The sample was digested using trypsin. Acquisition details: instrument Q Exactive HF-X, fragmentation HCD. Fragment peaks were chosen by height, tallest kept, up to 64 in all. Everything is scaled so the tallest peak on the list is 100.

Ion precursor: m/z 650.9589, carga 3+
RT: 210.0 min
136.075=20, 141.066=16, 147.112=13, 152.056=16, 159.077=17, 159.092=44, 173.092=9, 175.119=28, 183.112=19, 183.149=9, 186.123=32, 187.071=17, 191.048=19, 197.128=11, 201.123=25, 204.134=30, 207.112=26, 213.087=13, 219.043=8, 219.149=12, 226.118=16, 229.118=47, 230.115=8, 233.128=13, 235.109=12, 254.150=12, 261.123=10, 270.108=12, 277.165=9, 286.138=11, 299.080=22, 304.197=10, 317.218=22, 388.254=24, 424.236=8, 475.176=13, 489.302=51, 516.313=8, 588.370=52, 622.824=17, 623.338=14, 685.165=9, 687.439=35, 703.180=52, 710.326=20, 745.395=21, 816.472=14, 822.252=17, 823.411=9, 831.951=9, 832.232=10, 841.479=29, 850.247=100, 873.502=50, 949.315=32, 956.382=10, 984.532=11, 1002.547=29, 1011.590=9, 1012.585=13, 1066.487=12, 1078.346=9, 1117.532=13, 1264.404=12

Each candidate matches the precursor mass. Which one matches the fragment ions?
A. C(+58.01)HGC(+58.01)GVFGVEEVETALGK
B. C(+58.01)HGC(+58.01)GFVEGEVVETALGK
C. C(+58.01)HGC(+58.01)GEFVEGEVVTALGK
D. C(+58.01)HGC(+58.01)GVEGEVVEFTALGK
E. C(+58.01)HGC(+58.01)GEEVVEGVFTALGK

Pick C, C(+58.01)HGC(+58.01)GEFVEGEVVTALGK.

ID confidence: 0.99
Fragment annotation: b7 at 850.247, y6 at 588.370, b6 at 703.180, y5 at 489.302, y9 at 873.502, VE internal at 229.118, y7 at 687.439, b8 at 949.315, y2-18 at 186.123, y2 at 204.134, y10 at 1002.547, VT internal at 201.123, y4 at 388.254, b2 at 299.080, y3 at 317.218, VT-18 internal at 183.112, GC(+58.01)-28 internal at 191.048, GE-28 internal at 159.077, GE internal at 187.071, a7 at 822.252, y8 at 816.472, y1 at 147.112, VEG internal at 286.138, y10-18 at 984.532, b7-18 at 832.232, TA internal at 173.092, b6-18 at 685.165, GC(+58.01) internal at 219.043